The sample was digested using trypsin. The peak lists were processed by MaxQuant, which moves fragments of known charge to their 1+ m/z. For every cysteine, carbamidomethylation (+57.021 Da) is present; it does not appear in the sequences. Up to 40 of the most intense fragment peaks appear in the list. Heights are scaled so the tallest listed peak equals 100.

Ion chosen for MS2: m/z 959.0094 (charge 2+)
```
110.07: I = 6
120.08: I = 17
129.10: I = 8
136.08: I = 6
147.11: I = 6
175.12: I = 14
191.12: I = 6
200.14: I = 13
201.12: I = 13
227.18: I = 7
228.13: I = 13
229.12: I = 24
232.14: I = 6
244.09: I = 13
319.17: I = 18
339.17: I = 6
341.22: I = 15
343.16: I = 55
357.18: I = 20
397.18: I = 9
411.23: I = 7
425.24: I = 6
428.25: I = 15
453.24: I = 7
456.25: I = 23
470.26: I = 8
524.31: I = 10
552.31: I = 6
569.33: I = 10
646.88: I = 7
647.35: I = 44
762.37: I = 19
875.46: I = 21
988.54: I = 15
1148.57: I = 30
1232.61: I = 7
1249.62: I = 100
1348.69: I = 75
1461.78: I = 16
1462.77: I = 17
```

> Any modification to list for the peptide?
No, none.

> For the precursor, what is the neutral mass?
1916.004 Da, i.e. (m/z − 1.00728) × 2.

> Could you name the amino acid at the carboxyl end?
R = arginine.

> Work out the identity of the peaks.
175.12 is y1+ | 232.14 is y2+ | 319.17 is y3+ | 647.35 is y6+ | 762.37 is y7+ | 875.46 is y8+ | 988.54 is y9+ | 1148.57 is y10+ | 1249.62 is y11+ | 1348.69 is y12+ | 1461.78 is y13+ | 229.12 is b2+ | 343.16 is b3+ | 456.25 is b4+ | 569.33 is b5+ | 552.31 is b5-NH3+ | 201.12 is a2+ | 428.25 is a4+ | 200.14 is NL-CO internal | 227.18 is LL internal | 228.13 is NL internal | 244.09 is EN internal | 339.17 is ENL-H2O internal | 341.22 is NLL internal | 357.18 is ENL internal | 470.26 is ENLL internal

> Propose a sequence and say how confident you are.
VENLLVTCILDNTISGR [99%]

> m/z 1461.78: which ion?
m/z 1461.78 is assigned as y13+, that is, the last 13 residues (LVTCILDNTISGR), charge 1+.

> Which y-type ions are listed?
y1, y2, y3, y6, y7, y8, y9, y10, y11, y12 and y13.